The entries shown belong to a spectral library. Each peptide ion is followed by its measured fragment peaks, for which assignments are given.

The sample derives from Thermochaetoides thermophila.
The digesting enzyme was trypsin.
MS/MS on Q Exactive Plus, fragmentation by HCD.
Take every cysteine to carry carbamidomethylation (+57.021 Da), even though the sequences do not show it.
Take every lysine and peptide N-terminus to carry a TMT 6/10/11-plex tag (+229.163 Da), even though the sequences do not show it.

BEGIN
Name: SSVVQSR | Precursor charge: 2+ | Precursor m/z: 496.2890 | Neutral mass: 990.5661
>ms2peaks
110.071;5
112.087;8 <immonium R-NH3>
116.070;4
149.545;4
149.551;5
149.559;8
158.092;16 <y1-NH3>
171.112;4
173.470;4
175.119;36 <y1>
183.149;8
199.107;4
211.144;12
228.134;4 <internal VQ>
230.170;36 <cleaved tag>
245.124;18 <y2-NH3>
248.180;4
262.150;13 <y2>
289.206;4 <a1>
301.688;4
312.191;6
317.201;10 <b1>
355.172;6
356.155;9
373.182;8 <y3-NH3>
376.275;8
390.209;4 <y3>
404.234;14 <b2>
448.237;5
454.753;8
463.759;16
474.775;13
475.307;19 <a3>
481.284;16
485.293;4 <b3-H2O>
487.285;40 <precursor-H2O++>
488.261;4
489.277;7 <y4>
501.315;4
503.301;71 <b3>
513.333;7
544.319;4
574.375;6 <a4>
588.348;7 <y5>
602.370;69 <b4>
614.325;13
615.327;17
619.398;4
675.378;20 <y6>
678.323;4
679.325;10
702.435;6 <a5>
715.373;4
716.374;5
730.432;34 <b5>
762.410;26
816.427;9
817.465;12 <b6>
818.456;8
819.438;7
820.431;3
833.449;26
834.446;100
836.457;77
END
Confidence: secure, 99%

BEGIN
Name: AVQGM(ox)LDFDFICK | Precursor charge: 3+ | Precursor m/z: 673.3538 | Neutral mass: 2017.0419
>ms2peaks
110.071;1
120.080;32 <immonium F>
136.075;1
173.462;5
173.472;6
205.063;3 <internal GM(ox)>
229.117;4 <internal LD>
230.169;9 <cleaved tag>
233.164;6 <internal FI-CO>
235.107;8 <internal DF-CO>
248.180;2
261.159;1 <internal FI>
263.102;7 <internal DF>
264.670;3
268.656;3 <y2++>
293.180;7
301.206;4 <b1>
320.702;2
325.198;4 <y3++>
366.698;13
376.186;1 <internal LDF>
376.274;25 <y1>
377.248;3
378.128;5 <internal DFD>
400.275;10 <b2>
410.170;1 <internal FDF>
414.290;2
423.240;2
433.175;2 <internal GM(ox)LD>
448.754;9
480.753;4
491.213;3 <internal LDFD>
519.277;2 <y2-NH3>
528.333;17 <b3>
535.303;4
536.305;100 <y2>
570.795;2
579.801;5
585.354;32 <b4>
640.394;4
648.386;2
649.389;35 <y3>
651.387;2
668.390;6 <b5-CH4SO>
690.399;1
715.366;2 <b5-NH3>
731.386;1
732.389;39 <b5>
781.476;3 <b6-CH4SO>
796.457;19 <y4>
817.477;2 <a6>
845.473;11 <b6>
896.501;11 <b7-CH4SO>
911.483;15 <y5>
960.500;20 <b7>
1043.575;1 <b8-CH4SO>
1058.551;7 <y6>
1107.563;3 <b8>
1158.596;11 <b9-CH4SO>
1173.577;3 <y7>
1204.585;2 <b9-H2O>
1222.594;17 <b9>
1305.658;2 <b10-CH4SO>
1369.660;4 <b10>
END
Confidence: secure, 99%

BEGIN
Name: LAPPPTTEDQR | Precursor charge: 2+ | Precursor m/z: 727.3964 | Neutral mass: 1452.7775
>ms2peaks
133.042;4
173.467;26
175.119;9 <y1>
179.048;6
230.169;41 <cleaved tag>
248.180;15
280.095;3
285.166;3 <y2-H2O>
286.150;6 <y2-NH3>
303.176;90 <y2>
304.701;3
315.258;23 <a1>
343.253;54 <b1>
376.276;7
386.295;13 <a2>
413.288;4
414.290;78 <b2>
418.203;5 <y3>
472.226;8 <y8++>
473.326;7
488.303;4
511.343;11 <b3>
520.752;7 <y9++>
533.274;4
555.838;5
569.835;14
618.360;4
623.302;3 <internal PPPTTE>
641.273;7 <internal PPTTED>
644.347;3
646.359;7
695.857;11
696.359;30
718.386;5 <precursor-H2O++>
718.883;6 <precursor-NH3++>
738.329;24
806.494;3 <b6>
810.379;3
828.407;3
836.400;4
842.400;3
846.392;8 <y7>
864.430;3
878.432;3
887.447;3
926.424;3 <y8-NH3>
941.955;4
943.444;23 <y8>
1008.449;3
1012.028;5
1012.536;11
1022.486;4 <y9-H2O>
1023.475;8 <y9-NH3>
1036.588;3 <b8>
1040.498;100 <y9>
1111.534;43 <y10>
1138.658;3
1151.612;24 <b9>
1224.619;11
1279.651;4
1295.657;7
1296.653;22
1298.666;15
1299.663;21
END
Confidence: secure, 99%

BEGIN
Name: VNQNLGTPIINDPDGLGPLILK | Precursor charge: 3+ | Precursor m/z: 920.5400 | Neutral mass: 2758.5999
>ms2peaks
110.071;5
120.080;6
136.075;7
149.536;5
149.543;7
149.549;6
149.556;23
149.563;8
149.569;9
149.576;5
155.081;5 <internal GP>
173.467;11
183.149;20 <internal PI-CO>
211.143;17 <internal PI>
213.087;8 <internal DP>
230.170;18 <cleaved tag>
248.180;11
268.164;9 <internal LGP>
270.108;18 <internal PDG>
306.107;6
324.226;6 <internal PII>
329.237;5 <b1>
337.185;5
343.160;6 <internal IND>
353.253;5
355.196;10
376.274;44 <y1>
399.736;5
469.765;5
478.770;5
489.358;61 <y2>
518.292;7
539.304;5
553.297;15 <internal PIIND>
571.337;6 <b3>
574.798;18
602.442;33 <y3>
624.353;8
626.395;9 <y10++>
680.902;6
685.382;25 <b4>
690.382;7
715.526;7 <y4>
770.474;6 <a5>
798.466;26 <b5>
812.579;56 <y5>
855.487;28 <b6>
868.596;5
869.600;100 <y6>
912.506;12
928.541;16 <a7>
938.524;18 <b7-H2O>
955.526;5
956.534;92 <b7>
976.503;6
982.688;6 <y7>
1039.706;15 <y8>
1138.679;8 <a9>
1148.595;9
1166.671;31 <b9>
1251.785;33 <y10>
1279.754;15 <b10>
1393.801;8 <b11>
1508.823;16 <b12>
END
Confidence: secure, 99%